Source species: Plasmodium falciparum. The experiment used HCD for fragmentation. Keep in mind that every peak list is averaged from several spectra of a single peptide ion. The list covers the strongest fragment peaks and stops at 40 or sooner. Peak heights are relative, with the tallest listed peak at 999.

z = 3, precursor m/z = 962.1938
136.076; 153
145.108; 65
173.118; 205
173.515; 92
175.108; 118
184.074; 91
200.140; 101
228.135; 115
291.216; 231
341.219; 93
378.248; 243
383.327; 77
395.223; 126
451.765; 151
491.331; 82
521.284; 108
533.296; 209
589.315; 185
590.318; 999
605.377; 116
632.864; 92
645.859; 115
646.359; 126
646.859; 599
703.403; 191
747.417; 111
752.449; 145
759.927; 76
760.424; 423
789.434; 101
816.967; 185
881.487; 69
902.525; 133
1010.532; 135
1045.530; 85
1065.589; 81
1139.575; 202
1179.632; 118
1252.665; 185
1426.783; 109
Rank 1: [iTRAQ4plex]-K[iTRAQ4plex]NEELYNLLNILEEEFNLSK[iTRAQ4plex]
Confidence in the match: high, 99%
Could also be: nothing close
Modified residues: an iTRAQ 4-plex tag on the N-terminus, an iTRAQ 4-plex tag on K1 and an iTRAQ 4-plex tag on K20
Molecular formula: C122[13C]9H210N29[15N]3O40
Theoretical neutral mass: 2883.5595 Da
Order not shown by the fragments: K1-E4
Marked peaks: 136.076 Imm-Y; 145.108 tag ion; 200.140 int. NL-CO; 228.135 int. NL; 291.216 y1+; 341.219 int. NLL; 378.248 y2+; 395.223 b4++; 451.765 b5++; 491.331 y3+; 533.296 b6++; 590.318 b7++; 605.377 y4+; 646.859 b8++; 703.403 b9++; 752.449 y5+; 760.424 b10++; 789.434 b4+; 816.967 b11++; 881.487 y6+; 902.525 b5+; 1010.532 y7+; 1065.589 b6+; 1139.575 y8+; 1179.632 b7+; 1252.665 y9+